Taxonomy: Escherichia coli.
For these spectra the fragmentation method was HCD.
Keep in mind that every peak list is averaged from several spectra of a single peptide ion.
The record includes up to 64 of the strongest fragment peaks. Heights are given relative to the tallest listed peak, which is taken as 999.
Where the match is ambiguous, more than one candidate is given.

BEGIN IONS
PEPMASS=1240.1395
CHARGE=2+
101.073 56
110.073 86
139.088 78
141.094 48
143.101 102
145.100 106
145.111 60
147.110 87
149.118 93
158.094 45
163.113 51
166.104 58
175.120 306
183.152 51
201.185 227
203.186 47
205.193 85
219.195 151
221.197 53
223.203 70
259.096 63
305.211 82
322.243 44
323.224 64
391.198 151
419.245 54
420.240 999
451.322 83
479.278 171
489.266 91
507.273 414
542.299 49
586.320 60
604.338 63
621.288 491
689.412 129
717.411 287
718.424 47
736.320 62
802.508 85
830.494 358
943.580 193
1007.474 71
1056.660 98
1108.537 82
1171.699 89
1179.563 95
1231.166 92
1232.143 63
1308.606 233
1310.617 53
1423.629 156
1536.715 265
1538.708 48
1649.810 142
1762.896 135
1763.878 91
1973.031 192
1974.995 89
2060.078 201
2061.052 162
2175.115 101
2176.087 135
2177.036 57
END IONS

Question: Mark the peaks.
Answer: y1-NH3 = 158.094; y1 = 175.120; cleaved tag = 305.211; y3 = 391.198; b1 = 420.240; a2 = 479.278; b2-H2O = 489.266; b2 = 507.273; b3-H2O = 586.320; b3 = 604.338; y5 = 621.288; a4 = 689.412; b4 = 717.411; b4 M+1 = 718.424; y6 = 736.320; a5 = 802.508; b5 = 830.494; b6 = 943.580; y9 = 1007.474; b7 = 1056.660; y10 = 1108.537; b8 = 1171.699; y11 = 1179.563; precursor-H2O²⁺ = 1231.166; y12 = 1308.606; y13 = 1423.629; y14 = 1536.715; y15 = 1649.810; y16 = 1762.896; y16 M+1 = 1763.878; y18 = 1973.031; y19 = 2060.078; y19 M+1 = 2061.052; b18 = 2176.087

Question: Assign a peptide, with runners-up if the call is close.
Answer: [iTRAQ8plex]-DSPILILDEATSALDTESER, 0.99

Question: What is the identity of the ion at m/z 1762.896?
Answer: The annotation at m/z 1762.896 is y16, which stands for the last 16 residues (LILDEATSALDTESER), charge 1+.

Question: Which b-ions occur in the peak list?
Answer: b1, b2, b3, b4, b5, b6, b7, b8 and b18.

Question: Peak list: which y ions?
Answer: y1, y3, y5, y6, y9, y10, y11, y12, y13, y14, y15, y16, y18 and y19.

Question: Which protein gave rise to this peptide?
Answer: ATP-dependent lipid A-core flippase (msbA, P60752), residues 498 to 517.